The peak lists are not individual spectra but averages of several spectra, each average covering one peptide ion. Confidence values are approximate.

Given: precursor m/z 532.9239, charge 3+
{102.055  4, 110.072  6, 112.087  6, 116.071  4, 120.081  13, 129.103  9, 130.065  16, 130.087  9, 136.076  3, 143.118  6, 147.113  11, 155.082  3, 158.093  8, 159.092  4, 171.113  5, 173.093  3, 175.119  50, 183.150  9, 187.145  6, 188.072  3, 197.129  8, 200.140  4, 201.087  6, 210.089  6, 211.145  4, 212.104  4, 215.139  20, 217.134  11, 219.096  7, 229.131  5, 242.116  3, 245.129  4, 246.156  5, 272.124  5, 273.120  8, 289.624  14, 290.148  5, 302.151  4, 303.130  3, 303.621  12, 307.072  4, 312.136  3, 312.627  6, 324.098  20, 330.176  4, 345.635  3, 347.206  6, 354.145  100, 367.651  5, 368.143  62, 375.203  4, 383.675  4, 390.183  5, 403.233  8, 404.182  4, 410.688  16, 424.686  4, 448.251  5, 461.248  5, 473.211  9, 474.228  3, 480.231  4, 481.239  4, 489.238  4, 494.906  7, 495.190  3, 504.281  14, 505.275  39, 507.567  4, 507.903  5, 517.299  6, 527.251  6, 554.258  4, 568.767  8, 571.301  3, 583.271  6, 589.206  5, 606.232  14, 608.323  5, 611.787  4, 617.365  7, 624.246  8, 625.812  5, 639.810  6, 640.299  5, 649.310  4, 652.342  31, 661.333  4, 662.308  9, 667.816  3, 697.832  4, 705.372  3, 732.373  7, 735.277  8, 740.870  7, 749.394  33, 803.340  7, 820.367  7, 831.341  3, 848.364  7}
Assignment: NPGLWELPFGTTAR and a potassium ion in place of a proton (+37.956 Da), position not fixed by the fragments - secure
Annotation: 175.119: y1, 246.156: y2, 347.206: y3, 448.251: y4, 505.275: y5, 652.342: y6, 749.394: y7, 375.203: y7(2+), 494.906: y13(3+), 212.104: b2, 735.277: b6, 848.364: b7, 158.093: y1-17, 229.131: y2-17, 330.176: y3-17, 732.373: y7-17, 831.341: b7-17, 820.367: a7, 527.251: prec-17(3+), 302.151: internal PFG, 112.087: imm. R-17, 120.081: imm. F, 159.092: imm. W

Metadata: Species sampled: Escherichia coli. Fragmentation was done with HCD.